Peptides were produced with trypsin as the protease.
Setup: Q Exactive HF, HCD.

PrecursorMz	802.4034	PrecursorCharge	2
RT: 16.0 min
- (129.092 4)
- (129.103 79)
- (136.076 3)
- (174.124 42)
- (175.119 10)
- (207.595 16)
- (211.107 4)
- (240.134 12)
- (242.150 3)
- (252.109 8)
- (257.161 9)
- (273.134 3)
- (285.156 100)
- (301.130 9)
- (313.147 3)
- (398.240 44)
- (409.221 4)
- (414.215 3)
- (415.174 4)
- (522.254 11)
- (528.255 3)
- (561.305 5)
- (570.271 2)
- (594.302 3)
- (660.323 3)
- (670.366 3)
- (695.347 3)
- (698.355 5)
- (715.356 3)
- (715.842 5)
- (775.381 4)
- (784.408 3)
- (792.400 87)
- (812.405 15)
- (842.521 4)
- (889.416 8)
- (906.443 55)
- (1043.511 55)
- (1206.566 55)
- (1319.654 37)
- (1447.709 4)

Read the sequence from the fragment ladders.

Since the precursor at m/z 802.4034 has charge 2+, its neutral mass is 1602.792 Da.

From a start of water plus a proton (19.018), the y ions read from the C-terminal end:
y1 175.119: +156.101 = R
y3 409.221: +234.102 = a gap that could be A + Y, or F + S, or H + P
y5 594.302: +185.081 = a gap that could be A + N, or G + Q
y6 695.347: +101.045 = T
y7 792.400: +97.053 = P
y8 906.443: +114.043 = N
y9 1043.511: +137.068 = H
y10 1206.566: +163.055 = Y
y11 1319.654: +113.088 = L/I
y12 1447.709: +128.055 = Q
From the end of the y ladder to the whole peptide (MH+): 156.09 = V with the terminal +57.02

The b ladder begins at 1.007 (a proton) and is read from the N-terminus:
b2 285.156: +284.149 = a gap that could be Q + R
b3 398.240: +113.084 = L/I
b4 561.305: +163.065 = Y
b5 698.355: +137.050 = H
b6 812.405: +114.050 = N

Partial sequence: (+57.02)-VQLYHNPT[185.081][234.102]R. L is written for L/I.

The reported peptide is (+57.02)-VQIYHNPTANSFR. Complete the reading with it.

AN accounts for the 185.081 gap (calc. 185.080).
SF accounts for the 234.102 gap (calc. 234.100).
The peptide's calculated mass is 1602.790 Da.

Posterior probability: 0.90
Assignments:
b2 285.156
y7 792.400
a1 129.103
y8 906.443
y10 1206.566
y9 1043.511
b3 398.240
y11 1319.654
b6 812.405
y9^2 522.254
y1 175.119
YH internal 301.130
a2 257.161
y8-NH3 889.416
HN internal 252.109
b4 561.305
y12-NH3^2 715.842
b5 698.355
y12 1447.709
YHN internal 415.174
y3 409.221
y7-NH3 775.381
IYHN internal 528.255
a6 784.408
QI internal 242.150
y5 594.302
a5 670.366
YH-CO internal 273.134
y11^2 660.323
y6 695.347
immonium Y 136.076
IYH internal 414.215